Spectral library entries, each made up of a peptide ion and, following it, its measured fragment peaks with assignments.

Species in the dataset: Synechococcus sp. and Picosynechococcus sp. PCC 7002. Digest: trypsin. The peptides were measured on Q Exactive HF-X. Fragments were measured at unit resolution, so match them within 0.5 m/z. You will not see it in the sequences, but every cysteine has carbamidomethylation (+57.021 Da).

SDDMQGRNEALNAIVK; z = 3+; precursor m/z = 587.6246
{203.09, 54} <b2>
{246.24, 79} <y2>
{314.54, 458}
{315.38, 63}
{318.08, 104} <b3>
{354.35, 46}
{355.40, 32}
{373.38, 44}
{378.90, 30}
{387.29, 33}
{430.37, 72} <y4>
{431.31, 97}
{437.51, 95}
{449.35, 75} <b4>
{493.41, 101}
{495.15, 173}
{499.78, 79}
{517.40, 267} <b9^2+>
{523.88, 338}
{544.43, 405} <y5>
{552.79, 524} <b10^2+>
{557.92, 478}
{566.58, 482}
{567.43, 702}
{569.41, 520}
{578.78, 577}
{616.92, 648}
{627.44, 697}
{628.46, 513}
{651.91, 204}
{656.76, 394} <y12^2+>
{657.47, 513} <y6>
{673.61, 127}
{712.19, 675}
{722.40, 245} <y13^2+>
{728.45, 415} <y7>
{744.50, 214}
{745.68, 153}
{767.14, 172}
{771.64, 143}
{780.12, 999} <y14^2+>
{808.06, 120} <b15^2+>
{837.62, 37} <y15^2+>
{844.85, 135}
{845.48, 54}
{871.56, 49}
{873.44, 78}
{880.56, 36}
{888.45, 40}
{938.07, 60}
{971.46, 38} <y9>
{984.55, 67}
{985.47, 84}
{986.40, 30}
{987.45, 30}
{989.53, 42}
{1003.48, 48}
{1113.44, 115}
{1114.46, 133}
{1115.46, 79}
{1116.64, 46}
{1131.65, 58}
{1132.57, 96}
{1133.47, 53}
Certainty: 99%

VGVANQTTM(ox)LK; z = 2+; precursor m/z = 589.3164
{211.16, 14}
{228.22, 15} <a3>
{232.12, 33}
{256.15, 26} <b3>
{260.33, 13} <y2>
{299.18, 19}
{303.25, 59}
{311.18, 22}
{325.18, 24}
{329.23, 34}
{379.41, 14}
{396.31, 36}
{407.24, 31} <y3>
{423.72, 32}
{424.33, 126} <b5-NH3>
{425.27, 27} <b5-NH3 iso1>
{441.62, 44}
{442.34, 122}
{450.25, 54}
{475.82, 55}
{495.37, 75}
{508.40, 58} <y4>
{511.09, 158}
{513.32, 85}
{557.08, 139}
{564.30, 133}
{571.61, 154}
{579.71, 155}
{580.49, 999} <precursor-H2O^2+>
{581.37, 116}
{609.38, 98} <y5>
{653.32, 22} <b7-NH3>
{664.53, 28}
{665.33, 208}
{666.36, 37}
{718.39, 33}
{719.48, 37} <y6-H2O>
{735.76, 74}
{736.38, 493}
{737.41, 193} <y6>
{738.54, 26} <y6 iso1>
{762.06, 62}
{762.99, 30}
{787.55, 15}
{811.32, 17}
{849.34, 80}
{850.51, 41}
{851.48, 113} <y7>
{852.47, 42} <y7 iso1>
{858.44, 21}
{875.30, 52}
{876.46, 22}
{918.25, 18}
{922.40, 130} <y8>
{923.54, 45} <y8 iso1>
{929.48, 12}
{946.29, 74}
{947.37, 26}
{949.33, 14}
{950.45, 70}
{1003.47, 22}
{1004.47, 12}
{1014.47, 17}
{1031.52, 21} <b10>
Certainty: 99%

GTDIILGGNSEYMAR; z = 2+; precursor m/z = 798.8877
{359.27, 37}
{369.25, 31} <b4-H2O>
{377.31, 84} <y3>
{387.33, 77} <b4>
{454.36, 45}
{455.40, 36}
{464.25, 45} <y8^2+>
{472.33, 59} <a5>
{482.36, 84} <b5-H2O>
{500.35, 146} <b5>
{501.33, 37} <b5 iso1>
{536.32, 78}
{539.56, 31}
{540.37, 153} <y4>
{585.40, 56} <a6>
{594.82, 70}
{595.47, 202} <b6-H2O>
{596.45, 50} <b6-H2O iso1>
{611.99, 32}
{613.32, 368} <b6>
{614.44, 73} <b6 iso1>
{652.45, 78}
{669.57, 75}
{670.47, 145} <b7>
{671.44, 34} <b7 iso1>
{709.49, 34} <b8-H2O>
{727.33, 52} <b8>
{756.39, 120} <y6>
{757.49, 36} <y6 iso1>
{766.76, 36}
{780.74, 38}
{781.58, 89}
{789.81, 272} <precursor-H2O^2+>
{790.57, 308}
{824.44, 30} <b9-NH3>
{870.44, 141} <y7>
{871.50, 32} <y7 iso1>
{910.43, 34}
{927.43, 401} <y8>
{928.46, 162}
{929.47, 31}
{967.42, 57} <y9-NH3>
{968.44, 32} <y9-NH3 iso1>
{984.43, 999} <y9>
{985.43, 357} <y9 iso1>
{986.49, 32}
{1039.68, 48} <b11-H2O>
{1057.50, 61} <b11>
{1058.52, 31} <b11 iso1>
{1080.47, 31} <y10-NH3>
{1096.84, 63}
{1097.51, 531} <y10>
{1098.50, 258} <y10 iso1>
{1099.47, 33}
{1202.48, 33}
{1203.50, 30}
{1210.54, 180} <y11>
{1211.61, 103} <y11 iso1>
{1219.92, 41}
{1220.62, 54} <b12>
{1221.50, 36} <b12 iso1>
{1351.40, 46}
{1352.42, 31}
{1422.68, 37} <b14>
Certainty: 98%

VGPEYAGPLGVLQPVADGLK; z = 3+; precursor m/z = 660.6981
{242.28, 76} <y2-H2O>
{317.39, 19}
{341.44, 10}
{350.52, 212} <y7^2+>
{383.36, 69} <b4>
{396.53, 15}
{398.41, 18}
{405.58, 85}
{414.45, 53}
{432.43, 30} <y4>
{462.29, 23}
{471.05, 147} <y9^2+ or b10^2+>
{471.96, 19}
{503.37, 47} <y5>
{506.75, 26}
{520.34, 123} <y10^2+>
{521.11, 202} <b11^2+>
{546.26, 78} <b5>
{548.93, 44} <y11^2+>
{576.21, 35}
{577.28, 344} <b12^2+>
{578.01, 165}
{617.35, 191} <b6>
{618.39, 41} <b6 iso1>
{640.76, 84}
{641.65, 182} <b13^2+>
{682.53, 80} <y14^2+ or y7-NH3>
{683.14, 72}
{698.95, 212}
{699.57, 999} <y7>
{700.50, 281} <y7 iso1>
{717.89, 38} <y15^2+>
{718.71, 38}
{736.54, 35}
{737.50, 18}
{799.43, 40} <y16^2+>
{800.19, 29}
{809.79, 23}
{810.59, 42} <y8-NH3>
{827.49, 292} <y8>
{828.56, 104} <y8 iso1>
{861.25, 24} <b18^2+>
{884.56, 88} <b9>
{885.57, 34} <b9 iso1>
{899.59, 46}
{917.70, 42} <b19^2+>
{923.70, 22}
{940.55, 148} <y9>
{941.59, 146}
{942.62, 32}
{1022.47, 15}
{1039.80, 117} <y10>
{1040.62, 381} <b11>
{1041.58, 169} <b11 iso1>
{1042.68, 32}
{1096.67, 13} <y11>
{1153.54, 69} <b12>
{1154.63, 28} <b12 iso1>
{1280.69, 12}
{1281.64, 59} <b13>
{1282.59, 43} <b13 iso1>
Certainty: 99%